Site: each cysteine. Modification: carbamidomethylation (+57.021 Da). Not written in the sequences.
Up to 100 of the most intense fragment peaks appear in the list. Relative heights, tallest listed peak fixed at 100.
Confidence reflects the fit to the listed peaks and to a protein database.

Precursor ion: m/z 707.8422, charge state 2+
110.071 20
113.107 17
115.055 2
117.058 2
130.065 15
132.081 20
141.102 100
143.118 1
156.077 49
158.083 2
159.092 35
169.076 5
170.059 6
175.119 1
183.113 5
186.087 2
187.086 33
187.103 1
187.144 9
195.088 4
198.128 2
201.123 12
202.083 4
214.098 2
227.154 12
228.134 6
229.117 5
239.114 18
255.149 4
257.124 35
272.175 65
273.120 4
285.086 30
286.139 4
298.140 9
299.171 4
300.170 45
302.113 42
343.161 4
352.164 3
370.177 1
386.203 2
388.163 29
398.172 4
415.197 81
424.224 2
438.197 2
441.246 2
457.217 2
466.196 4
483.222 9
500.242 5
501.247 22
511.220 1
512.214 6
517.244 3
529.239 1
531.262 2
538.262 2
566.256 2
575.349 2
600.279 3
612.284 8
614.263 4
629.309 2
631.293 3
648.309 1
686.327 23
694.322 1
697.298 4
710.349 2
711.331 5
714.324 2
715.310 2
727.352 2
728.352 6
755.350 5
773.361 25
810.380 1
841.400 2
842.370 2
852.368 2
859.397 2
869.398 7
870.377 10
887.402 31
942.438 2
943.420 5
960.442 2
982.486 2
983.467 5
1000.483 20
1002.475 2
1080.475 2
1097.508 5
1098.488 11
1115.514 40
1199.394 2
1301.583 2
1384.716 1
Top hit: IWDLNSGQLMTH (prob. 0.99)
Modifications: none
Chemical formula: C62H95N17O19S
Monoisotopic mass: 1413.6711 Da
Error: -0.9 ppm
Explained intensity: 63%
Bond coverage: 11 of 11
Species: Homo sapiens
Observed mass: 1413.670 Da
Stretches of unproven order: none
Matched peaks:
415.197 b3
272.175 a2
156.077 y1
300.170 b2
302.113 int WD
1115.514 y10
257.124 y2
159.092 immonium W
887.402 y8
388.163 y3
773.361 y7
686.327 y6
501.247 y4
1000.483 y9
110.071 immonium H
239.114 y2-H2O
201.123 int DL-CO
1098.488 y10-NH3
870.377 y8-NH3
612.284 y5-NH3
869.398 y8-H2O
228.134 int LN
1097.508 y10-H2O
983.467 y9-NH3
755.350 y7-H2O
229.117 int DL
343.161 int DLN
202.083 int NS
299.171 int GQL
273.120 int SGQ
186.087 int GQ
386.203 int SGQL
629.309 y5
1301.583 y11
529.239 int WDLN

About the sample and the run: This sample is of Homo sapiens origin. Frag. method: HCD.